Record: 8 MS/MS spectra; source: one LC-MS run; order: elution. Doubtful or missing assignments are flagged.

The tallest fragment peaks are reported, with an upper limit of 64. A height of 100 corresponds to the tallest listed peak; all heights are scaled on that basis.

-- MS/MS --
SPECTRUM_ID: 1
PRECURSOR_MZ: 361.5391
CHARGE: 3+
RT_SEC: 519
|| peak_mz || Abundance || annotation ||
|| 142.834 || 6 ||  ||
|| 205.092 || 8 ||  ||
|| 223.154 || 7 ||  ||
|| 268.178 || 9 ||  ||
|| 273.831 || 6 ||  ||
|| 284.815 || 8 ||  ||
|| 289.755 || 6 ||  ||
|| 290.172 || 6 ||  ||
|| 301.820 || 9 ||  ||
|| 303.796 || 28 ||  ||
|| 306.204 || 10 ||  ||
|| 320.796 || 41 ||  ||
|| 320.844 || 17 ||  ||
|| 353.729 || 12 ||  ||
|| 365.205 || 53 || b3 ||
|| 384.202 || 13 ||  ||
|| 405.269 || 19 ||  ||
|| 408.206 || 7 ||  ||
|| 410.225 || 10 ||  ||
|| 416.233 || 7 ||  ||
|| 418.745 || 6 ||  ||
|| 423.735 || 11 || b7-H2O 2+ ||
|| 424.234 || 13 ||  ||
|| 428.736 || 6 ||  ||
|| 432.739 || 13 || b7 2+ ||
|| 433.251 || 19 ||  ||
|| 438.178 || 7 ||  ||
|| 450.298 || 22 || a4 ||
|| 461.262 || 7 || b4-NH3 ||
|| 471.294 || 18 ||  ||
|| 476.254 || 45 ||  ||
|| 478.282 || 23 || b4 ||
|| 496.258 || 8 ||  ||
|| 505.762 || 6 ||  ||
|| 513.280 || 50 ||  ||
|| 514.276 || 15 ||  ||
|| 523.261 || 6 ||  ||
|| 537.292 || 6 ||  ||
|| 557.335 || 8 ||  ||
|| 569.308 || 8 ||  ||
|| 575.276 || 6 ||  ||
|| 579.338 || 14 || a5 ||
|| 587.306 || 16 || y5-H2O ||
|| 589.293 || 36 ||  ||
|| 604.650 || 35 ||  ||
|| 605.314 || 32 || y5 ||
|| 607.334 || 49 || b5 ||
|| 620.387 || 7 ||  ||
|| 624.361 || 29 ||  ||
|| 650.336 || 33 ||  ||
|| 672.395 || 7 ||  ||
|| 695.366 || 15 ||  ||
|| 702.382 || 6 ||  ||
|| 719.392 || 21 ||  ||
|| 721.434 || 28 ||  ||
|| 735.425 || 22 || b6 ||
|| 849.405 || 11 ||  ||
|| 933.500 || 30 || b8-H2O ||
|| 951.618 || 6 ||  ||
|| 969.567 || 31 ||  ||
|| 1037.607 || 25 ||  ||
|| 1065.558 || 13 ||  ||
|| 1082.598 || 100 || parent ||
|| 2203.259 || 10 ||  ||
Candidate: RAHLEKESI (strong, 95%)

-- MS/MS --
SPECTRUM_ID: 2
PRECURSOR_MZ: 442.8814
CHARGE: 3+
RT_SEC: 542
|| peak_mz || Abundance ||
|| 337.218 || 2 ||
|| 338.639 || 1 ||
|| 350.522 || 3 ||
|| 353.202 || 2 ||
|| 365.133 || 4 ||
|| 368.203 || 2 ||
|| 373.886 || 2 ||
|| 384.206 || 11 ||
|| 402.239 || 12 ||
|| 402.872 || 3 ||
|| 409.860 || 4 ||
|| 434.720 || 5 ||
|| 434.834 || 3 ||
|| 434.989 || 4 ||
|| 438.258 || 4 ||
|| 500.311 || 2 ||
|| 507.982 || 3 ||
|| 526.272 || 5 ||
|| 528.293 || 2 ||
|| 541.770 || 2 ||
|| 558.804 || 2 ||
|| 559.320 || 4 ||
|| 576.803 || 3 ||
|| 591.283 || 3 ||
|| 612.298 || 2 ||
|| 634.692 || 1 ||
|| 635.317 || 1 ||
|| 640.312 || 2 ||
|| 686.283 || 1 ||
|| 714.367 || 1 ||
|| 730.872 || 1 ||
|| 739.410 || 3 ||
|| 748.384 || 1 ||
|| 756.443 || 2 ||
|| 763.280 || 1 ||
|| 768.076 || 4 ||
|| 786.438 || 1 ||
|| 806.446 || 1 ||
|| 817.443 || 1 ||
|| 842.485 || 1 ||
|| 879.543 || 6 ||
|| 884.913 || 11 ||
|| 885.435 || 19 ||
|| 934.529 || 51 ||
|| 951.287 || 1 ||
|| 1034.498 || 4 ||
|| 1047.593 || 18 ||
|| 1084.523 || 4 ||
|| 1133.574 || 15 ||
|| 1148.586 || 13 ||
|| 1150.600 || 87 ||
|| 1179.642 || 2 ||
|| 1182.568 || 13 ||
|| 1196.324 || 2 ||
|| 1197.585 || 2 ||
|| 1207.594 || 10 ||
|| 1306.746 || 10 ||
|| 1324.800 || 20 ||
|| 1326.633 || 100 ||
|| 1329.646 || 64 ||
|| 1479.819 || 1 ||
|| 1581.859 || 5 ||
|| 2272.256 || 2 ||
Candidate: not identified

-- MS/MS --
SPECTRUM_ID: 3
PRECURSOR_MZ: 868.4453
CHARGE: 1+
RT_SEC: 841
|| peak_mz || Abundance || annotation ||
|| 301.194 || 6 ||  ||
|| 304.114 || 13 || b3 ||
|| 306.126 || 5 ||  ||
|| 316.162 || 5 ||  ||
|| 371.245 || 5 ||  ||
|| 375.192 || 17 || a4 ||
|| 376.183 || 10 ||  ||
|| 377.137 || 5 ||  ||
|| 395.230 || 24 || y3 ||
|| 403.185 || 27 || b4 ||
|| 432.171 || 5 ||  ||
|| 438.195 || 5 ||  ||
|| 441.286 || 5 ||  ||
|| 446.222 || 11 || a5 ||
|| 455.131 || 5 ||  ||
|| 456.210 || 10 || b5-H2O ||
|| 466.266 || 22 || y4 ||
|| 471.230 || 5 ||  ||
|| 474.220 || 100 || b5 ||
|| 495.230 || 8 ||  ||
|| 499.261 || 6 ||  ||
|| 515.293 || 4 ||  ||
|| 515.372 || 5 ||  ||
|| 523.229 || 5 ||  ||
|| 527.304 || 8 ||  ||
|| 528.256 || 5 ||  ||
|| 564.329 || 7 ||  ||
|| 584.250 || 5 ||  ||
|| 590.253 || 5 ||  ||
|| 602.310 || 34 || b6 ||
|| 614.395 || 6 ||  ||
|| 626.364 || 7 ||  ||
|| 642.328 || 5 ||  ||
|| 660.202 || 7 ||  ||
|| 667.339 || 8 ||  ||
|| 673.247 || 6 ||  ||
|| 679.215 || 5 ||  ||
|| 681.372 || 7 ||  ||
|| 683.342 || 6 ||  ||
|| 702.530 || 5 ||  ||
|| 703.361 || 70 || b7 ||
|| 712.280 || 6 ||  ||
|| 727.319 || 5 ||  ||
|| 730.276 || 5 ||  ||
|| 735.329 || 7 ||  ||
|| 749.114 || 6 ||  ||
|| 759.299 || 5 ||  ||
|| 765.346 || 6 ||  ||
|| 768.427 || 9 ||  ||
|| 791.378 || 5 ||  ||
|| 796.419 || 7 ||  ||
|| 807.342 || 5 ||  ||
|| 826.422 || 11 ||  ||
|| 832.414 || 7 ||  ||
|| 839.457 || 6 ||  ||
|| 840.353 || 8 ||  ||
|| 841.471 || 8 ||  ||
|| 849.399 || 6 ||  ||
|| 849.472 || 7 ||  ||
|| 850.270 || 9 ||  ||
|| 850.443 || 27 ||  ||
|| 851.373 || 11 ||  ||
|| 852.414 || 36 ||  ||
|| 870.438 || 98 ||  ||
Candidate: STDVAKTF (moderate, 70%) / SSDIAKTF (very weak, 25%)

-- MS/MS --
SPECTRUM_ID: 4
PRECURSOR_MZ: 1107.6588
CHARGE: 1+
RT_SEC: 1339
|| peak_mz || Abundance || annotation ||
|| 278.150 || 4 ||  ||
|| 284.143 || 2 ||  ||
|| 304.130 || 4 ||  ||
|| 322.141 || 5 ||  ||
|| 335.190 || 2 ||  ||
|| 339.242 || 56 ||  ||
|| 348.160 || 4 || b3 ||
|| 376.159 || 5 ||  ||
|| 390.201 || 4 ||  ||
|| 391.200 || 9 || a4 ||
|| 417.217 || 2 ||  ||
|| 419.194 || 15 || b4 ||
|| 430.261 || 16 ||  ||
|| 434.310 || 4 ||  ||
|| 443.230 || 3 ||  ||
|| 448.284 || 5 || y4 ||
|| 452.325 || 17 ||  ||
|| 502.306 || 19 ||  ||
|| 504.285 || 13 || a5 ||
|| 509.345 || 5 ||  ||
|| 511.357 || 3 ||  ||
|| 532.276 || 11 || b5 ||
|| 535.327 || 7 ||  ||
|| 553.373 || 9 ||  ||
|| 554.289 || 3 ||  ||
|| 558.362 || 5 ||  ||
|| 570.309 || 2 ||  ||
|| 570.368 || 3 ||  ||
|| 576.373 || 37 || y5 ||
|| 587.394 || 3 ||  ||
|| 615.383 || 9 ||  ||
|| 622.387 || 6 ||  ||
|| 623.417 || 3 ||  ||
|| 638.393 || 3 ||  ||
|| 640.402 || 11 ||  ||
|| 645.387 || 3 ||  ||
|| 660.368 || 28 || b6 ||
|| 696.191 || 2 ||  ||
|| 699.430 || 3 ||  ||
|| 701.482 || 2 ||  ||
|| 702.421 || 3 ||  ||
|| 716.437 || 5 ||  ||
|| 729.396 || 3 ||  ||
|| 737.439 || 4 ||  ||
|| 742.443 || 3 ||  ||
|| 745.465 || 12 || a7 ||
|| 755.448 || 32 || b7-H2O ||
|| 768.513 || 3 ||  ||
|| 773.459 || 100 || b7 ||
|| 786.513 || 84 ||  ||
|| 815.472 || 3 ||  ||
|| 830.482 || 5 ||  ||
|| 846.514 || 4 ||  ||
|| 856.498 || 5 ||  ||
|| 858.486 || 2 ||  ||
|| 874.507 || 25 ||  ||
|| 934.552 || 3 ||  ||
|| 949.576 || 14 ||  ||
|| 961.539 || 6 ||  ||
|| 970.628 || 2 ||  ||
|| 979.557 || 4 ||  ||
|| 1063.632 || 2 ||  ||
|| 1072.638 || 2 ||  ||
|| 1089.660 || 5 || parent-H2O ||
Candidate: FEAALKLVAF-(-0.98) (strong, 85%)

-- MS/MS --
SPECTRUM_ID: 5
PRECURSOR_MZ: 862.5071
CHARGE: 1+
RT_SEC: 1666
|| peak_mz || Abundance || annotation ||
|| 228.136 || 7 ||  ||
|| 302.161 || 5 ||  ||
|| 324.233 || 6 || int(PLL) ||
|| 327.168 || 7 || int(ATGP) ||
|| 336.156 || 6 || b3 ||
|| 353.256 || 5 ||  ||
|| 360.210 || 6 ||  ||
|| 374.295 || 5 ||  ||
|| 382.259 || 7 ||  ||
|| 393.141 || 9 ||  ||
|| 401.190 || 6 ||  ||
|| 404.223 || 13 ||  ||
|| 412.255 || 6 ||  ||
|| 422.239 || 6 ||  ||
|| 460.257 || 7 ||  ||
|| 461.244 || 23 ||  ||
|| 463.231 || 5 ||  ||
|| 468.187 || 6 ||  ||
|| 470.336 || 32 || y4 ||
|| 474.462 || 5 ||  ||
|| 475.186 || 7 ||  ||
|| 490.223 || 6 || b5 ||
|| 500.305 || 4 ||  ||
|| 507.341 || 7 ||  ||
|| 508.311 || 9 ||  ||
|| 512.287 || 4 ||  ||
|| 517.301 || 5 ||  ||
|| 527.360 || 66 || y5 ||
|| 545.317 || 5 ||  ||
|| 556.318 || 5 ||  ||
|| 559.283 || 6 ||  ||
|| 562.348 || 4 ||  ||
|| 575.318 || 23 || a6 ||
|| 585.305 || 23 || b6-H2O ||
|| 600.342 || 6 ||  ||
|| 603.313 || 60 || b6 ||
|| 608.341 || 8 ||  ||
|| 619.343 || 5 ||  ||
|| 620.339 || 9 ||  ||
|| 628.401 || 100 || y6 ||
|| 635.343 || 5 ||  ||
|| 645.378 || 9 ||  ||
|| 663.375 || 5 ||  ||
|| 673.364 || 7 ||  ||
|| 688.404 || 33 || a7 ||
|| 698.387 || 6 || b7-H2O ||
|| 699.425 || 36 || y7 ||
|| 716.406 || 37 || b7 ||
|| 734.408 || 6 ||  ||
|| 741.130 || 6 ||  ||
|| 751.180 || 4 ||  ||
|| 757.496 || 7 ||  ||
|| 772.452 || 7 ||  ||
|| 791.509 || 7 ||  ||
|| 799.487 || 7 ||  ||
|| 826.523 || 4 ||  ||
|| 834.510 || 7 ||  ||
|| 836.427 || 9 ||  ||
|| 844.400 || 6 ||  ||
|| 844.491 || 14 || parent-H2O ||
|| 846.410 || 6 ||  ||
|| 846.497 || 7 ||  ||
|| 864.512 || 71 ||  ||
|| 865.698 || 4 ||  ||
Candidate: YATGPLLK (strong, 95%)

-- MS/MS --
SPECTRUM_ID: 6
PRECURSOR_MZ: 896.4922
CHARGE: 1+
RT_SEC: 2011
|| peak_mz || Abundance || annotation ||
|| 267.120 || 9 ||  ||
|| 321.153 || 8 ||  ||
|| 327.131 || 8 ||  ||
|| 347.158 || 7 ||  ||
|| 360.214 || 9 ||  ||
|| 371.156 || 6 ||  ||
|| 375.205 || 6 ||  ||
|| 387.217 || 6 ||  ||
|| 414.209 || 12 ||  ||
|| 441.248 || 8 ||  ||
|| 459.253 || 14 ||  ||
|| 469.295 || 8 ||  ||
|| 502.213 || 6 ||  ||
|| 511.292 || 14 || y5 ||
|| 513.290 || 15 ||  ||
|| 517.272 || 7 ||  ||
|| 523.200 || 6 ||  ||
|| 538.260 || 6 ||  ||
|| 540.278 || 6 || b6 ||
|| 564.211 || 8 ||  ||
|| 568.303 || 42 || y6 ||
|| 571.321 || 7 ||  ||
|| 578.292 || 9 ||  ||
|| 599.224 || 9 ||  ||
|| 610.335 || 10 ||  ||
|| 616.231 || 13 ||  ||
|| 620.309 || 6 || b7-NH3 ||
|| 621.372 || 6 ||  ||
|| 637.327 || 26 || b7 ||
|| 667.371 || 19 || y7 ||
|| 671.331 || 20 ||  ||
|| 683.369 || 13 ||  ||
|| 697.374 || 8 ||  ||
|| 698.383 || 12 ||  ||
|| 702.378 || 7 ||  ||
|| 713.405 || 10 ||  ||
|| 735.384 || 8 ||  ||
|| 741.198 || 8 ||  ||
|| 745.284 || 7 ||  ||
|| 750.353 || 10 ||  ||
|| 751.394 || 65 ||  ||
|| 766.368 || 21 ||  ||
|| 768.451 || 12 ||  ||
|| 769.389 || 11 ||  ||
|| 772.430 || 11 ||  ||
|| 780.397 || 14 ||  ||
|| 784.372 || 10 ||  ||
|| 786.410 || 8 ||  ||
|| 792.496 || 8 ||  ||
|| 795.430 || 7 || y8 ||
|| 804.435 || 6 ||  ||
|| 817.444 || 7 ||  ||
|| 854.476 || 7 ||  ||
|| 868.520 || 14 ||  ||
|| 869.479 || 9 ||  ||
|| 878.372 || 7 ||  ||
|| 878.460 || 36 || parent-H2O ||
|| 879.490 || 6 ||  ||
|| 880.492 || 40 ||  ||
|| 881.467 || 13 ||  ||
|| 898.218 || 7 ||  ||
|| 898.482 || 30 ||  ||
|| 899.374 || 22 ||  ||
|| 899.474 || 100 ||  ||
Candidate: TQVGPGPQI (strong, 95%)

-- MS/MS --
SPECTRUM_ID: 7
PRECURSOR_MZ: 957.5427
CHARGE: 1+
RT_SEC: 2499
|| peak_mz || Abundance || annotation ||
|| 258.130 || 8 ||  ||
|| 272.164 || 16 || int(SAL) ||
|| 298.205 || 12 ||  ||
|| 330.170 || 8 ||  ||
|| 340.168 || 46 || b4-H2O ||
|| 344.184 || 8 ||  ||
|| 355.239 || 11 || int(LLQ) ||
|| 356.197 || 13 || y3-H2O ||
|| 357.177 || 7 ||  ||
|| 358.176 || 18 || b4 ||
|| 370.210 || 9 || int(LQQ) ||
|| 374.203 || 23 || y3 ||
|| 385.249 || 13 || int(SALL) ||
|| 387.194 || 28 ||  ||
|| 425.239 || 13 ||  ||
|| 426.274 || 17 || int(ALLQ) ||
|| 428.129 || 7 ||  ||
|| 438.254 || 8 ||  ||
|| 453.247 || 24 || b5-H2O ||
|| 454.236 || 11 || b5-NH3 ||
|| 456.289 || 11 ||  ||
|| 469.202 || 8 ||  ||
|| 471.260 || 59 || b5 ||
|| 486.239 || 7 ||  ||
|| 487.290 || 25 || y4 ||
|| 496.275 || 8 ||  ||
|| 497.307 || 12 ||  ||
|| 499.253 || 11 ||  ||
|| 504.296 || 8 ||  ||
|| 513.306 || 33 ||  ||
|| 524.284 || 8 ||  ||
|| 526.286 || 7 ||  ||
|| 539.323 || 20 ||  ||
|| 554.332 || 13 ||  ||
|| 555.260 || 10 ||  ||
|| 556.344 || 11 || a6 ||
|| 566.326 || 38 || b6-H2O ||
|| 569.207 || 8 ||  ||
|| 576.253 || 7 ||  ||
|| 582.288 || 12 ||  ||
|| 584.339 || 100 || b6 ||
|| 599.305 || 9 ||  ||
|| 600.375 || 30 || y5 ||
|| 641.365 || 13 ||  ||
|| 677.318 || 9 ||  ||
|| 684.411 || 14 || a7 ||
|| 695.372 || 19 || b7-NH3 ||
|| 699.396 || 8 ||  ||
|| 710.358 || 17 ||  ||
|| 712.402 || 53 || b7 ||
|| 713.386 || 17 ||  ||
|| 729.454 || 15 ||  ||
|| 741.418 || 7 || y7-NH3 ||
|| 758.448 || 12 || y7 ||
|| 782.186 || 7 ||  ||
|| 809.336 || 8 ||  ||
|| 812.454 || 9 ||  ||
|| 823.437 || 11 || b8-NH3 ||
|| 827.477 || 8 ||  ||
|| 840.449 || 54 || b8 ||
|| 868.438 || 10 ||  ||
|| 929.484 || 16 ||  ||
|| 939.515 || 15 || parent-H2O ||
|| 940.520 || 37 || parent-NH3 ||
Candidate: AQSALLQQV (strong, 95%)

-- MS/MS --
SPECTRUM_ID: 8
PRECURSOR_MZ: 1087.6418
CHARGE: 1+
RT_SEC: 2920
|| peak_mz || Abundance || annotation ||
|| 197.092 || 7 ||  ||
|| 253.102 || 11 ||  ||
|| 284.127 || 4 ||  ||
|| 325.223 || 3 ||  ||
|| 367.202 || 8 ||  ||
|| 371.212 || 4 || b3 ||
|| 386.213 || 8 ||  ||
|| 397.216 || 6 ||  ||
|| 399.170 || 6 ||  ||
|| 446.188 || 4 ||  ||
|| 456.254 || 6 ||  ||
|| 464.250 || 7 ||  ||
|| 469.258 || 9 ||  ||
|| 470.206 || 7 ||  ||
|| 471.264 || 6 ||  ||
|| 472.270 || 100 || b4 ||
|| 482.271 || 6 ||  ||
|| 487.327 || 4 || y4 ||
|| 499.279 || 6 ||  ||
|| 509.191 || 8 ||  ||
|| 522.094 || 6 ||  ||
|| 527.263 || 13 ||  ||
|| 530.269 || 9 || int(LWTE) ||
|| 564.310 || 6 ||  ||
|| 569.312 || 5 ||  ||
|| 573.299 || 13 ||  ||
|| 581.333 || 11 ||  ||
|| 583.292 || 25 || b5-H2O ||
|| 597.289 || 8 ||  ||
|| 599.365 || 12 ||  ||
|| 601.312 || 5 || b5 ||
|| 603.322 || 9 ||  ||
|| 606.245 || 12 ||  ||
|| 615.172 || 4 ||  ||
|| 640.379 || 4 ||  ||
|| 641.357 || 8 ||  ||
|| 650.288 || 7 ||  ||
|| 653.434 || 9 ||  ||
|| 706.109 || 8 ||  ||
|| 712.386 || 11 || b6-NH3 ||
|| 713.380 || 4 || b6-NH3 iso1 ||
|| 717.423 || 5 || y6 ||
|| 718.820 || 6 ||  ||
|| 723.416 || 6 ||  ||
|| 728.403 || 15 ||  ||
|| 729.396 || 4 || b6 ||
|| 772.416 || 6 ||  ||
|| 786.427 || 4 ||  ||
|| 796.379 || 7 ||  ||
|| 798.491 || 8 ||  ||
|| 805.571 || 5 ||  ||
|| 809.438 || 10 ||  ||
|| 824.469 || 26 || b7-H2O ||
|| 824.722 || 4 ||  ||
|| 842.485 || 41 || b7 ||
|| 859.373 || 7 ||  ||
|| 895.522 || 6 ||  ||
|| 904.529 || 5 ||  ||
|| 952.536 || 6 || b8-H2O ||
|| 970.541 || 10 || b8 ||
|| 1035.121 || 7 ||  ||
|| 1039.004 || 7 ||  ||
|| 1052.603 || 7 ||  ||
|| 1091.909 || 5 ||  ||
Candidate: ALWTEKLQV (strong, 90%)

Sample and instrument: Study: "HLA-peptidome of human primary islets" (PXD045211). The sample under study is from Homo sapiens. Sample conditions: material: pancreatic islets; clinical group: non-diabetic donor; treatment: none (untreated); extract: HLA class I-bound peptides (W6/32 immunoprecipitation). Digestion protocol: none (no protease). Acquisition was done on timsTOF SCP.